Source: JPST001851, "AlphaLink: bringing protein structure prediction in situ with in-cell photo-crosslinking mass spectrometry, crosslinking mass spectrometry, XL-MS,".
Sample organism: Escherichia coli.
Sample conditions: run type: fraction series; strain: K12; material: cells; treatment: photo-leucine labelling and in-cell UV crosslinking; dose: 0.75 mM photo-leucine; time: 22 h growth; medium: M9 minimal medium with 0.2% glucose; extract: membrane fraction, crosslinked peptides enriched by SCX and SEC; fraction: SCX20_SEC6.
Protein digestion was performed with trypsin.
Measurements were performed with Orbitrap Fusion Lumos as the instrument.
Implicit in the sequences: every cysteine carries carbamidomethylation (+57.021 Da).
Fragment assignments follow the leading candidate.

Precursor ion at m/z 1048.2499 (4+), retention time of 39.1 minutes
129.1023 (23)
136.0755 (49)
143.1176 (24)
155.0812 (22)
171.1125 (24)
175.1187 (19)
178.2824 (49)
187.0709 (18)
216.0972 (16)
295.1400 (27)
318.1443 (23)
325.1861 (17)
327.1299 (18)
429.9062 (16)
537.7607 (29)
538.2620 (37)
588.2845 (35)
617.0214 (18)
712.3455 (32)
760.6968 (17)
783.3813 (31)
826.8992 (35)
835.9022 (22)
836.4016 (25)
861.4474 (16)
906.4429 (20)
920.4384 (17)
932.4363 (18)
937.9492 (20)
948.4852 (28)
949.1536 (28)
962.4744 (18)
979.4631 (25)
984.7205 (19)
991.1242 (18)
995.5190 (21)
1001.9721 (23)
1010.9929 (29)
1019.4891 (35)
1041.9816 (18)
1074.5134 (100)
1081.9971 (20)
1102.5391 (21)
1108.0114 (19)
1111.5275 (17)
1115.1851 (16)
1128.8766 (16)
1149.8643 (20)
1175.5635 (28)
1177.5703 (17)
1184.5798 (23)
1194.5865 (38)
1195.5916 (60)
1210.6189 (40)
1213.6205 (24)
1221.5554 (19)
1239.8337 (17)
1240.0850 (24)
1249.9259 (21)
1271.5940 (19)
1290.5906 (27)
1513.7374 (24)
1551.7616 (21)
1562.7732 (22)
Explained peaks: 175.1187 is y1 +R; 712.3455 is y6; 783.3813 is y7 +A; 920.4384 is y8 +H; 1074.5134 is y10 +PG; 537.7607 is y10^2; 1175.5635 is y11 +T; 588.2845 is y11^2; 1290.5906 is y12 +D; 1041.9816 is y19^2; 1221.5554 is y22^2 +ETE; 171.1125 is b2 +VA; 1111.5275 is b22^2; 143.1176 is a2; 216.0972 is int ASG; 136.0755 is imm. Y; 538.2620 is y10^2 isotope
Match: VASGEAGGITQHIGAYHVETENGM[+15.9949]ITFLDTPGHAAFTSMR
Posterior probability: 90%
Calculated mass: 4188.9633 Da
Error: +1.7 ppm
Protein match: Translation initiation factor IF-2 (infB, P0A706)
Residues: 416-455
Taxon: Escherichia coli
Observed mass: 4188.970 Da
Order taken from the database: V1-A2, S3-V18, E19-E21, G23-L28, P31-G32, A35-M39